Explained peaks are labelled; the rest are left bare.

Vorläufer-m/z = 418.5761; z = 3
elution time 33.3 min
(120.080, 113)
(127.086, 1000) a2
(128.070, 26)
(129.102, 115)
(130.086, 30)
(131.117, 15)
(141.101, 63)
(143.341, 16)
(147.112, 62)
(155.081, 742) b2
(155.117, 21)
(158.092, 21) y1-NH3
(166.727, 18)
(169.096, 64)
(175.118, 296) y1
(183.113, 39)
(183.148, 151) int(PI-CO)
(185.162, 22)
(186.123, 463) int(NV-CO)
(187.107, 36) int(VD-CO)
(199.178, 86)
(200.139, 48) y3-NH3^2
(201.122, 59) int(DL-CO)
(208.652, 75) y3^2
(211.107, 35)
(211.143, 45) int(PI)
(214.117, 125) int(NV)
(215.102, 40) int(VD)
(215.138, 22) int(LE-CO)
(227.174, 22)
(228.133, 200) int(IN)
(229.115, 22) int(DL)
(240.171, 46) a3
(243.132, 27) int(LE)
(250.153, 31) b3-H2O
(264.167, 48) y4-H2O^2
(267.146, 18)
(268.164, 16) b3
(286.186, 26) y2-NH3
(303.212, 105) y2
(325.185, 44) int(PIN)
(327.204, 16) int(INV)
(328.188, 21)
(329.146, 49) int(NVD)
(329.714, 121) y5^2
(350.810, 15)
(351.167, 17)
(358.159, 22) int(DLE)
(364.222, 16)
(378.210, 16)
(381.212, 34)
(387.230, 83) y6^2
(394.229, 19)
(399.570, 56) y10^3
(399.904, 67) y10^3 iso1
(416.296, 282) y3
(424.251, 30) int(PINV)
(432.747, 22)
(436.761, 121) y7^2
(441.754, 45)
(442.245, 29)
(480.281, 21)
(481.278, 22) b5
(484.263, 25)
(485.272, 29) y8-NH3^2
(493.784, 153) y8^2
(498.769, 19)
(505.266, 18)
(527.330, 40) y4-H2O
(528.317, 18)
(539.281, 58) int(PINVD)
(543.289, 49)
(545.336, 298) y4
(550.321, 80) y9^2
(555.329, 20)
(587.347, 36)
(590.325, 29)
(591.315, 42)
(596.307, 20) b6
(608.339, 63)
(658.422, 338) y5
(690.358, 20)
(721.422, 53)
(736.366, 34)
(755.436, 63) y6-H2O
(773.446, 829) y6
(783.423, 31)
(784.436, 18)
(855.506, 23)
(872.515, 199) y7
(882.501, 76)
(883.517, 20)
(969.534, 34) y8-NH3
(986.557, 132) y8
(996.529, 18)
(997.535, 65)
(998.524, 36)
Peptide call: GPINVDLELKR
Conf.: 99%
Modified residues: none | Precursor error: -5.9 ppm | Share of listed intensity explained: 80% | Cleavages seen: 10 of 10 | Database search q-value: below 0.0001 | Neutral mass: 1252.706 Da

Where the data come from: Proteins were proteolysed with trypsin. Instrument and fragmentation method: Orbitrap Exploris 480, HCD.